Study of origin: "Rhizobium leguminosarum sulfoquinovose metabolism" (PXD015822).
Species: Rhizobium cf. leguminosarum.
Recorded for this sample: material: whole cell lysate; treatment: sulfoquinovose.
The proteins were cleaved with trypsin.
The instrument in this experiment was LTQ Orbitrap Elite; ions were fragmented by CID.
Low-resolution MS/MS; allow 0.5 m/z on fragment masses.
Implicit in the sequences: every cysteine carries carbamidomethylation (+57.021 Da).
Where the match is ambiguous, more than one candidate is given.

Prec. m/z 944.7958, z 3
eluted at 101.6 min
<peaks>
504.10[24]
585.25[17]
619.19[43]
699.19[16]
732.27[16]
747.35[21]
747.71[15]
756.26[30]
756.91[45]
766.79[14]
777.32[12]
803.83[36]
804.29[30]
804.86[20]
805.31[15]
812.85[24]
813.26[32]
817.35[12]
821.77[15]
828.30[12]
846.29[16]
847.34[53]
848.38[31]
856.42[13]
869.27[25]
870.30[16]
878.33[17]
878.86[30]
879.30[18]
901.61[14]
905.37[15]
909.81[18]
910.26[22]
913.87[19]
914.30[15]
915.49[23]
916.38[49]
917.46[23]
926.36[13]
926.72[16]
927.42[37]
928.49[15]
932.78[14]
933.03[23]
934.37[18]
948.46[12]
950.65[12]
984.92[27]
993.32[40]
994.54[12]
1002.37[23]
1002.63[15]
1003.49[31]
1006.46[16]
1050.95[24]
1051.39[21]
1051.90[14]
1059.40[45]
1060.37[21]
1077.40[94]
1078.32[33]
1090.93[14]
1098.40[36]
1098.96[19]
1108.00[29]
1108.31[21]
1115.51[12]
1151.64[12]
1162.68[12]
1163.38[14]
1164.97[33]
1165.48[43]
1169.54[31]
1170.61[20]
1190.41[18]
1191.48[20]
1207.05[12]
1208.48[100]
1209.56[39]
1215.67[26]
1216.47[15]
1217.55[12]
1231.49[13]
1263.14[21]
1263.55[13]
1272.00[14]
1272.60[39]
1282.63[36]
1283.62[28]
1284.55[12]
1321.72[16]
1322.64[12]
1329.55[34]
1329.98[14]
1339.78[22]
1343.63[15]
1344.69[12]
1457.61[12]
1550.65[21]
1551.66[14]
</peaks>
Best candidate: LDILHANAGTYIGGDLMETDLDTIDR
Probability: 0.99
PTMs: none; Formula: C121H194N32O44S; Bond coverage: 16 of 25; Precursor neutral mass: 2831.366 Da; Order taken from the database: L1-N7, A8-G9, G13-D15
Marked peaks: {"585.25": "b11++", "619.19": "y5", "732.27": "y6", "747.35": "y13++ or b15-H2O++", "756.26": "b15++", "777.32": "b7", "803.83": "b16-H2O++", "813.26": "b16++", "847.34": "y7", "878.86": "b17++", "905.37": "b9", "913.87": "y16++", "948.46": "y8", "993.32": "b19++ or y18++", "1006.46": "b10", "1050.95": "b20++", "1077.40": "y9", "1078.32": "y9 isotope", "1108.00": "b21++", "1165.48": "b22++", "1169.54": "b11", "1170.61": "b11 isotope", "1191.48": "y10-NH3", "1208.48": "y10", "1209.56": "y10 isotope", "1215.67": "b23++", "1272.60": "b24++", "1282.63": "b12", "1283.62": "b12 isotope", "1329.55": "b25++", "1550.65": "y14", "1551.66": "y14 isotope"}